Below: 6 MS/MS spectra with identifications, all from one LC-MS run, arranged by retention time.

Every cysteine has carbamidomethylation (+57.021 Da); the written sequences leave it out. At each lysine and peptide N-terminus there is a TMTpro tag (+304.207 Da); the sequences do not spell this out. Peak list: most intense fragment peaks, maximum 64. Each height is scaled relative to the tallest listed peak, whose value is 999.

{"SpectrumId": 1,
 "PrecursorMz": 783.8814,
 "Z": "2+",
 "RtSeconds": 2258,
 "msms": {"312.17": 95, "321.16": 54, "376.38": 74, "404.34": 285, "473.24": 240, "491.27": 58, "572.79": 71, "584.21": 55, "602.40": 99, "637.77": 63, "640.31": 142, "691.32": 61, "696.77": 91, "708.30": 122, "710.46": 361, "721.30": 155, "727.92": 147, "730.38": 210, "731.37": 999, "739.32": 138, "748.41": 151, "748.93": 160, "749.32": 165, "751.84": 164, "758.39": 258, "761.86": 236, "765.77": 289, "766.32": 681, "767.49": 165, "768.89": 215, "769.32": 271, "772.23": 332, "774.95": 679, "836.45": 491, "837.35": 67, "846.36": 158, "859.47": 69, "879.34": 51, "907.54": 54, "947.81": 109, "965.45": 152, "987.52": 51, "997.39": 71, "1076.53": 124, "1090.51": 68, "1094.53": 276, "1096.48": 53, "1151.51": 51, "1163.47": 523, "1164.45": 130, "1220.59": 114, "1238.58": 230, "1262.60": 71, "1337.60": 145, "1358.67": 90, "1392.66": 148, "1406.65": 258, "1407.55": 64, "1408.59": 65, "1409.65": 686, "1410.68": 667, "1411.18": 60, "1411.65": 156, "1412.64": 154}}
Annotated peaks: y5 at 473.24 | y6 at 602.40 | y7 at 731.37 | y8 at 846.36 | y11 at 1163.47 | b1 at 404.34 | b2 at 491.27 | b4 at 721.30 | b5 at 836.45 | b6 at 965.45 | b7 at 1094.53 | b8 at 1151.51 | b9 at 1238.58 | b11 at 1392.66 | y3-17 at 312.17 | y6-18 at 584.21 | b9-18 at 1220.59 | a1 at 376.38 | y10 or b7-18 at 1076.53 | precursor-18(2+) at 774.95 | b5 isotope at 837.35 | y11 isotope at 1164.45
Leading candidate: VSTEDEEGSPGR
Confidence: 99%
Other candidates: none
PTMs: only the fixed ones | Monoisotopic mass: 1565.7494 Da | Precursor error: -0.7 ppm | Share of listed intensity explained: 41% | Precursor neutral mass: 1565.748 Da

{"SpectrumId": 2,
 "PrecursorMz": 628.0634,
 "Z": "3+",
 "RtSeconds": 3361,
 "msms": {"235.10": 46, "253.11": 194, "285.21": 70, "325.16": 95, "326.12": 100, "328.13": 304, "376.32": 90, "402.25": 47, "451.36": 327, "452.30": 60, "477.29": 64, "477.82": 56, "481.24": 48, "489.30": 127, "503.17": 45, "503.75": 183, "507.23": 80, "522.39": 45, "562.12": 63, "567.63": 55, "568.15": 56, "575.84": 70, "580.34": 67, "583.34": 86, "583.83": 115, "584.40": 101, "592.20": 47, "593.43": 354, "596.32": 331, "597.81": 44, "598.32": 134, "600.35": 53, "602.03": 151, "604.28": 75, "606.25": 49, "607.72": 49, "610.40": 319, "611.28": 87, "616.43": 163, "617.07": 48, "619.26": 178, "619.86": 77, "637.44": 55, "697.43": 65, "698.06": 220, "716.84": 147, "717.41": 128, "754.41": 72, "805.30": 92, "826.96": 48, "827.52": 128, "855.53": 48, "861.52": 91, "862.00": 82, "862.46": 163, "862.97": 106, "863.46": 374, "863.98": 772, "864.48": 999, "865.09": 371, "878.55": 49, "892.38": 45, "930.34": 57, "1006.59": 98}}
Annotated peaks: y1 at 451.36 | y2 at 580.34 | y3 at 717.41 | y6(2+) at 697.43 | b1 at 376.32 | b2 at 489.30 | b5(2+) at 583.83 | b7(2+) at 716.84 | y1 isotope at 452.30
Leading candidate: ALPFKHEK
Confidence: 90%
Other candidates: none
PTMs: only the fixed ones | Monoisotopic mass: 1881.1658 Da | Precursor error: +1.4 ppm | Share of listed intensity explained: 13% | Precursor neutral mass: 1881.168 Da

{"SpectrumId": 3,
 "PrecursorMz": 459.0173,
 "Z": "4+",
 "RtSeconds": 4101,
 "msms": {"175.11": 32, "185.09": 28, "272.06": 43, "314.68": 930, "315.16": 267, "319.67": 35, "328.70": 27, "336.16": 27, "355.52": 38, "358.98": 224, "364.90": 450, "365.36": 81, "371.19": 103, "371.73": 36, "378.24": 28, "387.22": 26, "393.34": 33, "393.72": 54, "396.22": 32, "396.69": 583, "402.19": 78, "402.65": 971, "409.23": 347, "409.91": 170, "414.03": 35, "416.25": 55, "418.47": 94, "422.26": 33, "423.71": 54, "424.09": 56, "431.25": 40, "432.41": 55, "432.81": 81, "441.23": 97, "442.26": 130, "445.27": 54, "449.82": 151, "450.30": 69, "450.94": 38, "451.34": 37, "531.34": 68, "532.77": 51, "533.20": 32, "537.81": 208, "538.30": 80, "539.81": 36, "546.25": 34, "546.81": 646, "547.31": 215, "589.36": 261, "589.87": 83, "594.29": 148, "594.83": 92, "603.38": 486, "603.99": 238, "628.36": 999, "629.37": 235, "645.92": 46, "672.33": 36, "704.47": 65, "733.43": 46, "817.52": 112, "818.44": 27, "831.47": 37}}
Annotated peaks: y1 at 175.11 | y4 at 531.34 | y5 at 628.36 | y5(2+) at 314.68 | y6(2+) at 371.19 | y9(2+) at 539.81 | y10(2+) at 589.36 | y11(2+) at 645.92 | b1 at 442.26 | b7(2+) at 546.81 | b7(3+) at 364.90 | b8(2+) at 603.38 | b8(3+) at 402.65 | b7-18(2+) at 537.81 | b8-18(2+) at 594.29 | y5 isotope at 629.37
Leading candidate: HTLVAEHLPAVWR
Confidence: 99%
Other candidates: none
PTMs: only the fixed ones | Monoisotopic mass: 1832.0382 Da | Precursor error: +1.0 ppm | Share of listed intensity explained: 57% | Precursor neutral mass: 1832.040 Da

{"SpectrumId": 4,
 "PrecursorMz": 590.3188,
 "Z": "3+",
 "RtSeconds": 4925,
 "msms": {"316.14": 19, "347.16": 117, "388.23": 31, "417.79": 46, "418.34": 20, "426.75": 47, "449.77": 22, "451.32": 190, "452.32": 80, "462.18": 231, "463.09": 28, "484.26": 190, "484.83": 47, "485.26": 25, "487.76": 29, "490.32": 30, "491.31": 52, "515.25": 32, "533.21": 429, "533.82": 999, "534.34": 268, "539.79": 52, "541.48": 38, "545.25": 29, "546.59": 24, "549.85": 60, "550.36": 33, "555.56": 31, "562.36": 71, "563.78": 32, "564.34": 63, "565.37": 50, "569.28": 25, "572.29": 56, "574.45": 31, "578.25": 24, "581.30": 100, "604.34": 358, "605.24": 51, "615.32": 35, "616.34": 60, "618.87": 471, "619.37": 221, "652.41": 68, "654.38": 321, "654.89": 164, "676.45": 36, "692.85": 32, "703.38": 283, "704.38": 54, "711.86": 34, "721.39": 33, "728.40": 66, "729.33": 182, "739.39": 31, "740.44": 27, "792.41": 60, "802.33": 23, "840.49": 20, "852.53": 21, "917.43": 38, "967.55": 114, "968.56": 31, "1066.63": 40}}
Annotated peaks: y3 at 347.16 | y4 at 462.18 | y5 at 533.21 | y6 at 604.34 | y7 at 703.38 | y8 at 802.33 | y9 at 917.43 | b2 at 581.30 | b3 at 652.41 | b4 at 739.39 | b5 at 852.53 | b6 at 967.55 | b6(2+) at 484.26 | b7 at 1066.63 | b7(2+) at 533.82 | b9(2+) at 618.87 | b10(2+) at 654.38 | b11(2+) at 711.86 | y5-18 at 515.25 | b4-18 at 721.39 | y4 isotope at 463.09 | y6 isotope at 605.24 | y7 isotope at 704.38 | b6 isotope at 968.56
Leading candidate: YLASLDVVAADGDR
Confidence: 99%
Other candidates: none
PTMs: only the fixed ones | Monoisotopic mass: 1767.9328 Da | Precursor error: +1.0 ppm | Share of listed intensity explained: 63% | Precursor neutral mass: 1767.935 Da

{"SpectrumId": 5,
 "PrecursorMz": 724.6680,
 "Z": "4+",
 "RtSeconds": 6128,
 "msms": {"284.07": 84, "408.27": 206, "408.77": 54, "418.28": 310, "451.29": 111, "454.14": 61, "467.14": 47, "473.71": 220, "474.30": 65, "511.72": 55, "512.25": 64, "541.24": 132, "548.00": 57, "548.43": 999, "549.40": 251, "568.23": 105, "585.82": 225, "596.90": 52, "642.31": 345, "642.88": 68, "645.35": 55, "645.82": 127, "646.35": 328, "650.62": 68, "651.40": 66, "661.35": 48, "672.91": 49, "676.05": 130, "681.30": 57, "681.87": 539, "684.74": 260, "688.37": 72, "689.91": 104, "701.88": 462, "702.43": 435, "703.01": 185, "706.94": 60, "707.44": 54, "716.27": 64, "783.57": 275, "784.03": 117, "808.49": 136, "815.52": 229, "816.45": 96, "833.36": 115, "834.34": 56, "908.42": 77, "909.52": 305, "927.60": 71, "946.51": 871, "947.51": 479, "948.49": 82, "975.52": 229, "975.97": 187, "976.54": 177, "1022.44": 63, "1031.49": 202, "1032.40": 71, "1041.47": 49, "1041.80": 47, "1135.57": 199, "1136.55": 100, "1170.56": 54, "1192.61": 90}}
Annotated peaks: y1 at 451.29 | y2 at 548.43 | y3 at 661.35 | y5 at 815.52 | y5(2+) at 408.27 | b1 at 418.28 | b5 at 833.36 | b6 at 946.51 | b11(2+) at 707.44 | y17(2+) or b17-18(2+) at 975.52 | y2 isotope at 549.40 | y5 isotope at 816.45 | b5 isotope at 834.34 | b6 isotope at 947.51
Leading candidate: LGGDWLPPSADPASSLVLPGIPK
Confidence: 90%
Other candidates: none
PTMs: only the fixed ones | Monoisotopic mass: 2894.6403 Da | Precursor error: +0.9 ppm | Share of listed intensity explained: 37% | Precursor neutral mass: 2894.643 Da

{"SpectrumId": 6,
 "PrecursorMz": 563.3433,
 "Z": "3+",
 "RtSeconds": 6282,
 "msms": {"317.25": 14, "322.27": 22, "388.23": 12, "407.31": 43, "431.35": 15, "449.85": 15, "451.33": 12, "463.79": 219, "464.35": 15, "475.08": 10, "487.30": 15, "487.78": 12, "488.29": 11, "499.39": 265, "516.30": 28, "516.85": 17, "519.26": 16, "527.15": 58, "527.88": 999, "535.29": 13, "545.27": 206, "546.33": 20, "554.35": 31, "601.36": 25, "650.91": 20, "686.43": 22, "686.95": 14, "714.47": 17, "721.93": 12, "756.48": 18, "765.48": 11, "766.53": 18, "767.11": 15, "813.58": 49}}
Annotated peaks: b7(2+) at 516.30 | b9(2+) at 601.36 | b10(2+) at 650.91 | b11(2+) at 686.43
Leading candidate: VSWLALGVAVAAAR
Confidence: 90%
Other candidates: none
PTMs: only the fixed ones | Monoisotopic mass: 1687.0106 Da | Precursor error: -1.5 ppm | Share of listed intensity explained: 4% | Precursor neutral mass: 1687.008 Da

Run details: Sample species: Streptomyces formicae. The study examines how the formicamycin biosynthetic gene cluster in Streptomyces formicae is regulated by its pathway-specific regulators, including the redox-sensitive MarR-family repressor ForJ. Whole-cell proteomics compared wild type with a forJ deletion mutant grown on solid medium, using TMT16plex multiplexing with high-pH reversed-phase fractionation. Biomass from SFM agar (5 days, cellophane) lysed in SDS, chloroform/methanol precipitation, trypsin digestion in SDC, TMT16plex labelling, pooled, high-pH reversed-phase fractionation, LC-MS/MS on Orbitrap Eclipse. Experimental condition: material: whole-cell biomass; medium: SFM agar; time: 5 days growth. The enzyme used for digestion was trypsin. Instrument used: Orbitrap Eclipse. Fragmentation used: CID. Fragment masses are of low resolution, good to about 0.5 m/z.